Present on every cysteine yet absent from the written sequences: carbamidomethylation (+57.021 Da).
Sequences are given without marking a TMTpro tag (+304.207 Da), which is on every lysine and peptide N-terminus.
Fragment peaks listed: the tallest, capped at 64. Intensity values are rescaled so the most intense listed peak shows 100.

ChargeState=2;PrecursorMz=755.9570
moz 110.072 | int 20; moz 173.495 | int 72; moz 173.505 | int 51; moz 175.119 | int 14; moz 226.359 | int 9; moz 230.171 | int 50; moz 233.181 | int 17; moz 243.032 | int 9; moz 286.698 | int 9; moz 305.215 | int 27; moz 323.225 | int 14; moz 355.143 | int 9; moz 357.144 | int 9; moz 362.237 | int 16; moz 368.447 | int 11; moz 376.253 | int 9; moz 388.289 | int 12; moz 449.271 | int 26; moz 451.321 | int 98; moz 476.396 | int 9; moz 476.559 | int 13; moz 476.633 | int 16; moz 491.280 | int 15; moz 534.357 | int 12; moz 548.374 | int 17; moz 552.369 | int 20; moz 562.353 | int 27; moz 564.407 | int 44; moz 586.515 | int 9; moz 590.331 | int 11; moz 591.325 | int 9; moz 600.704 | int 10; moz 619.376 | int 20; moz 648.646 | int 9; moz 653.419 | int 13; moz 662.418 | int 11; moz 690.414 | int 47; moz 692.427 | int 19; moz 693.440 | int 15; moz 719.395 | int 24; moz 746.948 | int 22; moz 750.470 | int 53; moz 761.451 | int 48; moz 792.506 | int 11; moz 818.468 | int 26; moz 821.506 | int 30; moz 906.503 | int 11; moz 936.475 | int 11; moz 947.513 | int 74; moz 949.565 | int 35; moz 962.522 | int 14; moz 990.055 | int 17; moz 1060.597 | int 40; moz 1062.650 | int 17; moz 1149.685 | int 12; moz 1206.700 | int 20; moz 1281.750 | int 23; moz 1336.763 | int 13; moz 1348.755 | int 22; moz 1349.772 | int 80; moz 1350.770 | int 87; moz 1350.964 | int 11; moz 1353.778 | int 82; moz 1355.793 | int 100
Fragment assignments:
cleaved tag 305.215
b1 362.237
b2 449.271
y1 451.321
a3 534.357
b3 562.353
y2 564.407
b4 619.376
a5 662.418
b5 690.414
precursor-H2O++ 746.948
y4 750.470
b6 761.451
b7 818.468
y5 821.506
b8 947.513
y7 949.565
b9 1060.597
y8 1062.650
y9 1149.685
Hits:
1. GSLGAAGELK (confidence 99%)
Modified residues: only the fixed ones | Chemical formula: C54[13C]14H117N13[15N]4O20 | Precursor mass error: -1.2 ppm | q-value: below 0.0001 | From protein: AHNAK nucleoprotein (Ahnak, E9Q616) | Protein's organism: Mus musculus

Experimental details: Taxonomy: Mus musculus. The proteins had been digested by trypsin. Instrument used: Orbitrap Fusion. Fragmentation used: HCD.